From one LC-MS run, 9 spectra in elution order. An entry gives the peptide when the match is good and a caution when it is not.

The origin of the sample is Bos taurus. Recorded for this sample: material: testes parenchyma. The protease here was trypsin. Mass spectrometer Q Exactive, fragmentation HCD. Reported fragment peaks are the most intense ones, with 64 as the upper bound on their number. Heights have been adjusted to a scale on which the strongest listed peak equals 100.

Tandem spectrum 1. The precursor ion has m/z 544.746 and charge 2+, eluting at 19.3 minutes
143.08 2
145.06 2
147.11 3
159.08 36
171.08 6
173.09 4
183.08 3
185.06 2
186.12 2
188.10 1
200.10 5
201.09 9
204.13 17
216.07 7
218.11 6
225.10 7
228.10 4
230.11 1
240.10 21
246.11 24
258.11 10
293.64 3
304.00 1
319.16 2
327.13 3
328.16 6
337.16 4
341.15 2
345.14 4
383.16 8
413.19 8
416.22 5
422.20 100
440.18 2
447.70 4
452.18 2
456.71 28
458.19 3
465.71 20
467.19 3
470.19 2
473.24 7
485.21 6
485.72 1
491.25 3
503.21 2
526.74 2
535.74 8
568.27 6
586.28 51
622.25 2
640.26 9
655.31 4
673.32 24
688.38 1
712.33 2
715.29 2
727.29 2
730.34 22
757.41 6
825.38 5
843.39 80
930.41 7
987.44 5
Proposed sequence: none found

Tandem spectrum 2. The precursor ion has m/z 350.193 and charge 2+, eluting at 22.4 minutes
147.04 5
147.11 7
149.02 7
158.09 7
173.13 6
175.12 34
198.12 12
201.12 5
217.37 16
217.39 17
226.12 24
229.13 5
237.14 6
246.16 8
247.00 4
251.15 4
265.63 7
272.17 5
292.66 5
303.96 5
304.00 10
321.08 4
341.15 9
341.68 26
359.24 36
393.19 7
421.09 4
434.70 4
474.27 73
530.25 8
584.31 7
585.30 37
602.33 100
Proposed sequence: PGDALAR (prob. 0.55) or other (prob. 0.45)
Assigned peaks: 158.09 = y1-NH3; 175.12 = y1; 229.13 = y2-NH3; 246.16 = y2; 292.66 = y6-H2O²⁺; 341.15 = b4; 341.68 = parent-NH3²⁺; 359.24 = y3; 584.31 = y6-H2O; 585.30 = y6-NH3; 602.33 = y6

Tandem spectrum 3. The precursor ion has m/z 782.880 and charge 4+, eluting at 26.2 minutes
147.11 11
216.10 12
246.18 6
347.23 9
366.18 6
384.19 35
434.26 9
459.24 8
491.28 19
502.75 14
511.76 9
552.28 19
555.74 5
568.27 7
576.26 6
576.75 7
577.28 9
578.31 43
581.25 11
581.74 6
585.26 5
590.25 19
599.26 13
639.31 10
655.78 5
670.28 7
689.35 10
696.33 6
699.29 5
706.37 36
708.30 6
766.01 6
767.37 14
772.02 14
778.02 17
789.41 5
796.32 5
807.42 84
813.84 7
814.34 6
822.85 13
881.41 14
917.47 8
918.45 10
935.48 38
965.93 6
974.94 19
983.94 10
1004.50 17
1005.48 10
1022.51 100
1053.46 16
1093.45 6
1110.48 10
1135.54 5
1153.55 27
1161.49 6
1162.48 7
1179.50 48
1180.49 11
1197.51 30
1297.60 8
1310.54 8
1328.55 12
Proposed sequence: none found

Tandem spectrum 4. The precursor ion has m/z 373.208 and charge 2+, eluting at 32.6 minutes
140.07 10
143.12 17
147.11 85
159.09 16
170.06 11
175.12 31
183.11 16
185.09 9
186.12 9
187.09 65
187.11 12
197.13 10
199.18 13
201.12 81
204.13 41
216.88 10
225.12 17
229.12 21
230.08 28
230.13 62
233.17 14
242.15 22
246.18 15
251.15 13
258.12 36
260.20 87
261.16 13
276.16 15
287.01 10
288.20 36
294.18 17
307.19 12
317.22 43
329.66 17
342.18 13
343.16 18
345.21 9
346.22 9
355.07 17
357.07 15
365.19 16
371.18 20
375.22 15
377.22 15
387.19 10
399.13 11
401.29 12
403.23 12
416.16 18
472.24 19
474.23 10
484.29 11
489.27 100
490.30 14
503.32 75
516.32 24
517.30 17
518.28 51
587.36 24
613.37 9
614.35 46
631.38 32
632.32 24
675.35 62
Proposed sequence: unassigned

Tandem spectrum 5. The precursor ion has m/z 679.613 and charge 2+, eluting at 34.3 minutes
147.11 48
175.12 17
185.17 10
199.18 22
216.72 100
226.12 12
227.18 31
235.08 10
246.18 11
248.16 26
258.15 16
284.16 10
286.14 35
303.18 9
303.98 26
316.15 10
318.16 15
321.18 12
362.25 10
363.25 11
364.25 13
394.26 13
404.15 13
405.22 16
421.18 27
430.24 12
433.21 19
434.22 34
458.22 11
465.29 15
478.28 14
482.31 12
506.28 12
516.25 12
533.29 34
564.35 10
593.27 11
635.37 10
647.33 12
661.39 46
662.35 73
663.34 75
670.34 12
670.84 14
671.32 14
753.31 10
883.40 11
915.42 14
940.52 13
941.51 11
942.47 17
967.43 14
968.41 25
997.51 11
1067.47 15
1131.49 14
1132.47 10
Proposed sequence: unidentified

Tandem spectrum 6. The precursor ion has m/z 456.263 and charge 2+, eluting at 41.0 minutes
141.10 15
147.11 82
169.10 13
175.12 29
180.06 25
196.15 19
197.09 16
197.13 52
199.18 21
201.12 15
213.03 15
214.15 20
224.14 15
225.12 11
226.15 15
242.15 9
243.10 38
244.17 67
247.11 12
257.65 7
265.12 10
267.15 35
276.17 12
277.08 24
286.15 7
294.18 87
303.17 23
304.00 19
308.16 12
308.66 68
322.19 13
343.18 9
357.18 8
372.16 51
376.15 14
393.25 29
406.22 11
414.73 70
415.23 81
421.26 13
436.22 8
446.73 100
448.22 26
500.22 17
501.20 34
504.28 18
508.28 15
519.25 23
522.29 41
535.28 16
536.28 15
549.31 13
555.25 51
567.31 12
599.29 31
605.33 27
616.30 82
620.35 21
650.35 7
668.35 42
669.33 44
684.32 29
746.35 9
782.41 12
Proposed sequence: no reliable match

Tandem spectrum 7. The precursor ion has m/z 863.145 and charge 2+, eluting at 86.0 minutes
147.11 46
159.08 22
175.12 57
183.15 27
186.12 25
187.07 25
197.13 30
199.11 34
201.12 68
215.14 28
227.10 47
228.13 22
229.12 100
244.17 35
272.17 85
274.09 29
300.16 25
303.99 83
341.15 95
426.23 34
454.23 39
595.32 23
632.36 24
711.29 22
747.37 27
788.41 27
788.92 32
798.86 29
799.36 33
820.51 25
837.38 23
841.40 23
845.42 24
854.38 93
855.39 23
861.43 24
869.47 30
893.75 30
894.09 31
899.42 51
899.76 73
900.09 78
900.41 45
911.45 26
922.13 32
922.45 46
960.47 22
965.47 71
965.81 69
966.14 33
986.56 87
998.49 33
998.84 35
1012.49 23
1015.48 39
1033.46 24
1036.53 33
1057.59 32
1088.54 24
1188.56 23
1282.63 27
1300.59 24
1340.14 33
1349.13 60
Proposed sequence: none found

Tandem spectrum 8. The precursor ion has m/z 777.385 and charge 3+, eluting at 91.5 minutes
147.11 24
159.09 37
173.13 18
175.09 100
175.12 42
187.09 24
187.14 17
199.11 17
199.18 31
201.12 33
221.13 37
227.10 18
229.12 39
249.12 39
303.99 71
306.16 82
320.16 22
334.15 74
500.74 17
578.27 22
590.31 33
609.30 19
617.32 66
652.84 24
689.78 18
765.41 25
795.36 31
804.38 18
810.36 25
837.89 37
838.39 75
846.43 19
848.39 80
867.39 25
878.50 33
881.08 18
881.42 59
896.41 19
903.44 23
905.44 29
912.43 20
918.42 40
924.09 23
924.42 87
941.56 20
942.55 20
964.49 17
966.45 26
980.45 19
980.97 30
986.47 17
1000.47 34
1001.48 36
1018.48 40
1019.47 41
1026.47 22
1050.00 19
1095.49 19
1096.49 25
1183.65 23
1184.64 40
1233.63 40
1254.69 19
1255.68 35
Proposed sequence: no confident match

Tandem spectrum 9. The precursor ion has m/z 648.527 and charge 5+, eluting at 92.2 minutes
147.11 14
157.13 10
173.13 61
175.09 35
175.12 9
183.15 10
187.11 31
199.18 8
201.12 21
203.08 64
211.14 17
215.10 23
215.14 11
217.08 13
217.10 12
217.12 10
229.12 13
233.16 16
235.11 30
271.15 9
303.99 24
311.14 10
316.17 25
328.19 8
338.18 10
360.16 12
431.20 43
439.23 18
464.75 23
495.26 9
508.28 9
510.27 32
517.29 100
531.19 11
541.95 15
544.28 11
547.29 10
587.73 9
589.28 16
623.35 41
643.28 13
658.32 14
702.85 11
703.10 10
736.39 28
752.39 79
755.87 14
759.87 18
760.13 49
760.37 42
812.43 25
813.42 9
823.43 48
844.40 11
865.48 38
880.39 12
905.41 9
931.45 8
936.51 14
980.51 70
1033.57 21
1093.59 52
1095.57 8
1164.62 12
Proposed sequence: unknown
A peptide near this m/z would explain some peaks: MALDIEIATYR/2 at m/z 648.34, with 175.12 = y1; 203.08 = b2; 316.17 = b3; 338.18 = y2; 431.20 = b4; 439.23 = y3; 510.27 = y4; 544.28 = b5; 623.35 = y5; 752.39 = y6; 865.48 = y7; 980.51 = y8; 1093.59 = y9